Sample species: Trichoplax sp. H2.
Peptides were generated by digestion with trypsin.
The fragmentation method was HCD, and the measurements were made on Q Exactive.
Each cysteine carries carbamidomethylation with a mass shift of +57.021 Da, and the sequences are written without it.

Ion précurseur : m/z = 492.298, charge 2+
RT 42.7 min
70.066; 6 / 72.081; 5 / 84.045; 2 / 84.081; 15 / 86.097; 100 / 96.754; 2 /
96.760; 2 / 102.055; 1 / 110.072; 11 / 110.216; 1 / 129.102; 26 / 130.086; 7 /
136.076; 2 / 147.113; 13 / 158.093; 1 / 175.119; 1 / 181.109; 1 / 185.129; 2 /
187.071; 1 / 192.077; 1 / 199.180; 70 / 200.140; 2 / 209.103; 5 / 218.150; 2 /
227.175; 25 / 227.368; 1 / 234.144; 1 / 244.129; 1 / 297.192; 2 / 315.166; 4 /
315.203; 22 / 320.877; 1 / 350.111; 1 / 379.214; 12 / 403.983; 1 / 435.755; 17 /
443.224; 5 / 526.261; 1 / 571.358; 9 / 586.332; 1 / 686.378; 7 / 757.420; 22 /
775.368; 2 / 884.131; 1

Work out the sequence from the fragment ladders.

Precursor at m/z 492.298 and 2+, hence neutral mass 982.581 Da.

For the y series, read from the C-terminus and start from water plus a proton (19.018):
y1 147.113: +128.095 = K
y2 218.150: +71.037 = A
y3 315.203: +97.053 = P
y5 571.358: +256.155 = tentatively K + Q, order unknown
y6 686.378: +115.020 = D
y7 757.420: +71.042 = A
MH+ exceeds the last y ion by 226.17, corresponding to tentatively L/I + L/I

Putting the steps together: [226.17]AD[256.155]PAK. This is not a full sequence.

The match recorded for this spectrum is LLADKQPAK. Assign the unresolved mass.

Gap 226.17 -> LL (226.168)
Gap 256.155 -> KQ (256.154)
The whole peptide comes to 982.581 Da, against 982.581 measured.

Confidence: 99%
Peak identities: 147.113 y1; 218.150 y2; 315.203 y3; 571.358 y5; 686.378 y6; 757.420 y7; 379.214 y7++; 435.755 y8++; 227.175 b2; 129.102 y1-H2O; 130.086 y1-NH3; 200.140 y2-H2O; 297.192 y3-H2O; 199.180 a2; 185.129 LA internal; 187.071 AD internal; 244.129 DK internal; 315.166 ADK internal; 443.224 ADKQ internal; 70.066 imm(P); 84.045 imm(Q-NH3); 84.081 imm(K-NH3); 86.097 imm(L/I)